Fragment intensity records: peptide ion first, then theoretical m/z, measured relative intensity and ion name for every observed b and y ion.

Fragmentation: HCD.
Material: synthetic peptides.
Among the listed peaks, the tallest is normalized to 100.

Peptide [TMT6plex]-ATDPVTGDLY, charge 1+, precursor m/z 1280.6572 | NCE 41
<pre>
301.2073 | 34.0 <b1>
402.2550 | 22.0 <b2>
517.2819 | 100.0 <b3>
614.3347 | 10.0 <b4>
713.4031 | 4.0 <b5>
986.4992 | 2.0 <b8>
</pre>

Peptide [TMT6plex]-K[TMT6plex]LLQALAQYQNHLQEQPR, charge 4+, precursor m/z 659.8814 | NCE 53
<pre>
175.1190 | 24.0 <y1>
272.1717 | 18.0 <y2>
294.2177 | 16.0 <b1 2+>
350.7597 | 27.0 <b2 2+>
400.2303 | 9.0 <y3>
407.3018 | 48.0 <b3 2+>
471.3311 | 100.0 <b4 2+>
506.8496 | 71.0 <b5 2+>
511.2623 | 2.0 <y8 2+>
529.2729 | 6.0 <y4>
563.3916 | 24.0 <b6 2+>
587.4281 | 16.0 <b1>
598.9102 | 12.0 <b7 2+>
657.3315 | 12.0 <y5>
662.9395 | 4.0 <b8 2+>
700.5121 | 9.0 <b2>
770.4155 | 11.0 <y6>
813.5963 | 8.0 <b3>
907.4744 | 3.0 <y7>
941.6548 | 8.0 <b4>
1012.6919 | 6.0 <b5>
1125.7760 | 2.0 <b6>
</pre>

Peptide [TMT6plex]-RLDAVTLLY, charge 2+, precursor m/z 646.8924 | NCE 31
<pre>
182.0812 | 10.0 <y1>
295.1652 | 17.0 <y2>
343.2133 | 4.0 <b4 2+>
386.2713 | 1.0 <b1>
392.7476 | 6.0 <b5 2+>
443.2714 | 42.0 <b6 2+>
499.8134 | 100.0 <b7 2+>
556.3555 | 60.0 <b8 2+>
614.3823 | 8.0 <b3>
685.4194 | 3.0 <b4>
784.4879 | 8.0 <b5>
885.5355 | 23.0 <b6>
998.6196 | 38.0 <b7>
1111.7036 | 8.0 <b8>
</pre>

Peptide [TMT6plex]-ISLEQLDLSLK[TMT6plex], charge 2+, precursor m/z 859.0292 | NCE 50
<pre>
343.2543 | 78.0 <b1>
376.2757 | 42.0 <y1>
430.2863 | 100.0 <b2>
489.3598 | 13.0 <y2>
543.3704 | 33.0 <b3>
576.3918 | 14.0 <y3>
672.4130 | 46.0 <b4>
800.4716 | 19.0 <b5>
804.5028 | 3.0 <y5>
913.5556 | 5.0 <b6>
917.5869 | 1.0 <y6>
1028.5825 | 16.0 <b7>
</pre>

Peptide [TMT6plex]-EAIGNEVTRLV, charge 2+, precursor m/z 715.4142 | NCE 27
<pre>
231.1703 | 9.0 <y2>
359.2128 | 43.0 <b1>
430.2499 | 30.0 <b2>
488.3191 | 10.0 <y4>
543.3340 | 35.0 <b3>
587.3875 | 25.0 <y5>
600.3327 | 100.0 <b9 2+>
656.8748 | 71.0 <b10 2+>
843.4410 | 33.0 <b6>
887.4945 | 30.0 <y8>
1000.5786 | 14.0 <y9>
1043.5570 | 7.0 <b8>
1071.6157 | 27.0 <y10>
</pre>

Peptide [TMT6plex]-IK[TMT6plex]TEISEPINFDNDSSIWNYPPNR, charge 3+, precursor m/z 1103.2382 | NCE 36
<pre>
175.1190 | 16.0 <y1>
343.2543 | 12.0 <b1>
386.2146 | 14.0 <y3>
465.8049 | 35.0 <b4 2+>
483.2674 | 96.0 <y4>
522.3469 | 20.0 <b5 2+>
565.8629 | 31.0 <b6 2+>
630.3842 | 100.0 <b7 2+>
646.3307 | 21.0 <y5>
678.9106 | 77.0 <b8 2+>
700.5121 | 10.0 <b2>
735.4526 | 30.0 <b9 2+>
760.3737 | 23.0 <y6>
792.4741 | 35.0 <b10 2+>
866.0083 | 5.0 <b11 2+>
923.5217 | 13.0 <b12 2+>
930.6024 | 21.0 <b4>
946.4530 | 44.0 <y7>
1038.0566 | 10.0 <b14 2+>
1043.6865 | 24.0 <b5>
1059.5370 | 13.0 <y8>
1081.5728 | 6.0 <b15 2+>
1125.0887 | 5.0 <b16 2+>
1130.7185 | 22.0 <b6>
1146.5691 | 14.0 <y9>
1233.6011 | 34.0 <y10>
1259.7611 | 52.0 <b7>
1348.6281 | 8.0 <y11>
1356.8138 | 6.0 <b8>
1462.6710 | 16.0 <y12>
1469.8979 | 8.0 <b9>
1577.6979 | 14.0 <y13>
1724.7664 | 5.0 <y14>
1838.8092 | 6.0 <y15>
</pre>

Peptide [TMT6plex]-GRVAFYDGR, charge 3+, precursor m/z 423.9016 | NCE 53
<pre>
175.1190 | 28.0 <y1>
222.1500 | 23.0 <b2 2+>
232.1404 | 100.0 <y2>
271.6842 | 2.0 <b3 2+>
287.1917 | 18.0 <b1>
307.2028 | 4.0 <b4 2+>
347.1674 | 8.0 <y3>
443.2928 | 2.0 <b2>
510.2307 | 5.0 <y4>
613.3983 | 2.0 <b4>
657.2991 | 2.0 <y5>
728.3362 | 2.0 <y6>
</pre>

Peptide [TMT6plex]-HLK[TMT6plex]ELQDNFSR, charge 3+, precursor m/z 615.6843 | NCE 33
<pre>
175.1190 | 29.0 <y1>
262.1510 | 3.0 <y2>
367.2291 | 24.0 <b1>
409.2194 | 3.0 <y3>
419.2892 | 15.0 <b3 2+>
480.3132 | 10.0 <b2>
483.8105 | 40.0 <b4 2+>
523.2623 | 70.0 <y4>
540.3525 | 23.0 <b5 2+>
604.3818 | 17.0 <b6 2+>
638.2892 | 8.0 <y5>
661.8953 | 100.0 <b7 2+>
683.3698 | 15.0 <y9 2+>
718.9167 | 35.0 <b8 2+>
739.9119 | 31.0 <y10 2+>
766.3478 | 9.0 <y6>
792.4509 | 11.0 <b9 2+>
835.9670 | 23.0 <b10 2+>
879.4319 | 11.0 <y7>
1008.4745 | 6.0 <y8>
</pre>

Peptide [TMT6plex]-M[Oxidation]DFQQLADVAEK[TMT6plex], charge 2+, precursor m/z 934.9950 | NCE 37
<pre>
376.2757 | 100.0 <y1>
377.2056 | 9.0 <b1>
492.2325 | 21.0 <b2>
505.3183 | 50.0 <y2>
576.3555 | 71.0 <y3>
639.3010 | 9.0 <b3>
675.4238 | 97.0 <y4>
767.3596 | 11.0 <b4>
790.4508 | 45.0 <y5>
861.4879 | 64.0 <y6>
895.4181 | 13.0 <b5>
974.5720 | 42.0 <y7>
1008.5022 | 6.0 <b6>
1079.5393 | 3.0 <b7>
1102.6306 | 21.0 <y8>
1194.5663 | 11.0 <b8>
1230.6891 | 18.0 <y9>
1293.6346 | 4.0 <b9>
1377.7576 | 19.0 <y10>
1492.7845 | 12.0 <y11>
</pre>

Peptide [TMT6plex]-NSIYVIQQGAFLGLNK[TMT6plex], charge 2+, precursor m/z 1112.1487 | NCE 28
<pre>
376.2757 | 50.0 <y1>
490.3187 | 50.0 <y2>
544.3292 | 75.0 <b3>
660.4242 | 75.0 <y4>
707.3926 | 75.0 <b4>
773.5082 | 50.0 <y5>
806.4610 | 100.0 <b5>
919.5450 | 100.0 <b6>
920.5767 | 50.0 <y6>
1047.6036 | 50.0 <b7>
1048.6353 | 75.0 <y8>
1175.6622 | 50.0 <b8>
1176.6938 | 50.0 <y9>
1304.7524 | 75.0 <y10>
1417.8364 | 50.0 <y11>
1516.9049 | 25.0 <y12>
1563.8733 | 25.0 <b12>
</pre>

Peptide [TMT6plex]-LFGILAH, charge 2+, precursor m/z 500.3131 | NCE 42
<pre>
156.0768 | 100.0 <y1>
227.1139 | 19.0 <y2>
340.1979 | 1.0 <y3>
343.2543 | 23.0 <b1>
490.3227 | 19.0 <b2>
547.3442 | 77.0 <b3>
660.4282 | 42.0 <b4>
773.5123 | 12.0 <b5>
844.5494 | 1.0 <b6>
</pre>